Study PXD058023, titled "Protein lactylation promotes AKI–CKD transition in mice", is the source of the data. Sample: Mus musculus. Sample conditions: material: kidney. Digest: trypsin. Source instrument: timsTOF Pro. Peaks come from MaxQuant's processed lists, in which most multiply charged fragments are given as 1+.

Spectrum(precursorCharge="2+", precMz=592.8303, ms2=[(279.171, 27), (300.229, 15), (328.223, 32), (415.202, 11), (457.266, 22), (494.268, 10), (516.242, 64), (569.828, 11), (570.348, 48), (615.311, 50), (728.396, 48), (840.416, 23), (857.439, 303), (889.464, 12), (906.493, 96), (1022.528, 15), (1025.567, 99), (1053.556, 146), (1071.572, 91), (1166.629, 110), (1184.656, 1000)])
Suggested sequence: LK(+86.04)EKFFMR
Confidence: uncertain, 40%
Other contenders: other - uncertain, 60%
Neutral mass: 1183.646 Da
Identified fragments:
m/z 728.396: y5
m/z 857.439: y6
m/z 1071.572: y7
m/z 328.223: b2
m/z 457.266: b3
m/z 840.416: y6-17
m/z 1053.556: y7-18
m/z 300.229: a2
m/z 1184.656: prec